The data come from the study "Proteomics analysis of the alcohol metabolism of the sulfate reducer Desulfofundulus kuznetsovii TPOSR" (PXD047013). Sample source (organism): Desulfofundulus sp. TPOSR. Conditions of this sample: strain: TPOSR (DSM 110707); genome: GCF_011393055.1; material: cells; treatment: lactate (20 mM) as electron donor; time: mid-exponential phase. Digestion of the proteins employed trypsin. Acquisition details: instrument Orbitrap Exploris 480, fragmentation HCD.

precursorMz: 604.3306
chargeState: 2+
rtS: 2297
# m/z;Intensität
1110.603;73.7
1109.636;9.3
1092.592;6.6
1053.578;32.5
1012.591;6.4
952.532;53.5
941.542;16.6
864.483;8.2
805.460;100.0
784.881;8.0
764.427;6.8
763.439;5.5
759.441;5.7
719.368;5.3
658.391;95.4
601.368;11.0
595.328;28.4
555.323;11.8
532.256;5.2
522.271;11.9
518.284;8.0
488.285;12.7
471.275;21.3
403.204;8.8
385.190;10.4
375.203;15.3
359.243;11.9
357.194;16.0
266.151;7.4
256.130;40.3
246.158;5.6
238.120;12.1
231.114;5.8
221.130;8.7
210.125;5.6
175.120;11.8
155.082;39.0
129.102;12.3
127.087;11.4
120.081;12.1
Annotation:
175.120	y1
246.158	y2
359.243	y3
488.285	y4
601.368	y5
658.391	y6
805.460	y7
952.532	y8
1053.578	y9
1110.603	y10
155.082	b2
256.130	b3
403.204	b4
518.284	y9-H2O++
1092.592	y10-H2O
238.120	b3-H2O
385.190	b4-H2O
532.256	b5-H2O
127.087	a2
375.203	a4
595.328	precursor-H2O++
120.081	imm F
Best hit: PGTFFGLEIAR - very strong
PTMs: none | Molecular formula: C57H86N14O15 | Precursor error: +5.7 ppm | Bonds covered: 10 of 10 | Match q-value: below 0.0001